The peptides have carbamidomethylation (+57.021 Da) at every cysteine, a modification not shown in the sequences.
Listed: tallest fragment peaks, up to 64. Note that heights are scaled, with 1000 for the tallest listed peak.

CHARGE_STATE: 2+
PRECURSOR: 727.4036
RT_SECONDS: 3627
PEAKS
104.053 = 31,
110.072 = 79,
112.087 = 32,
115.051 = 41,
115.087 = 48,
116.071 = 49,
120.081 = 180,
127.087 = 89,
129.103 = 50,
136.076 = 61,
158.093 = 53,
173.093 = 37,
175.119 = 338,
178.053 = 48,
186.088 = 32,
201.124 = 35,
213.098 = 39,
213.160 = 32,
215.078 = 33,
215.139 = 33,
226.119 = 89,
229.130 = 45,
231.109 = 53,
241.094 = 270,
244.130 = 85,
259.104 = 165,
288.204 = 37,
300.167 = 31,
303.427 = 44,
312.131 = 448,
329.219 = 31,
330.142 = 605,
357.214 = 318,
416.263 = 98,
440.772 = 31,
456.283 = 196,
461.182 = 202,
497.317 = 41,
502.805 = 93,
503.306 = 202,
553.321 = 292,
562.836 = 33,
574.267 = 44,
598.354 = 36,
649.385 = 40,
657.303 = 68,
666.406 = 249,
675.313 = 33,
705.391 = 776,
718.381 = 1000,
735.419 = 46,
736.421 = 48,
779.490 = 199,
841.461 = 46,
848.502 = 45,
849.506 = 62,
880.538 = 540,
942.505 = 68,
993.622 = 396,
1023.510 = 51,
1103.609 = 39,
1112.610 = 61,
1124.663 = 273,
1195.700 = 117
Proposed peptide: [+43.0058]-GGTAMLTLLHQLR - 75%
Interpreted peaks:
ion	m/z
M immonium	104.053
H immonium	110.072
R-NH3 immonium	112.087
y1-NH3	158.093
int(TA)	173.093
y1	175.119
int(LT)	215.139
a3	231.109
b3-H2O	241.094
b3	259.104
y2	288.204
b4-H2O	312.131
b4	330.142
y3	416.263
y7++	440.772
b5	461.182
y8++	497.317
y4	553.321
y9++	562.836
b6	574.267
y10++	598.354
y5-NH3	649.385
b7-H2O	657.303
y5	666.406
b7	675.313
y6	779.490
y7	880.538
y8	993.622
y9	1124.663
y10	1195.700

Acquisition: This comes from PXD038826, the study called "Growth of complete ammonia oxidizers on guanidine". Sample source (organism): Candidatus Nitrospira inopinata. Protease for the digest: trypsin. Tandem mass spectra were obtained on Q Exactive HF by means of HCD fragmentation.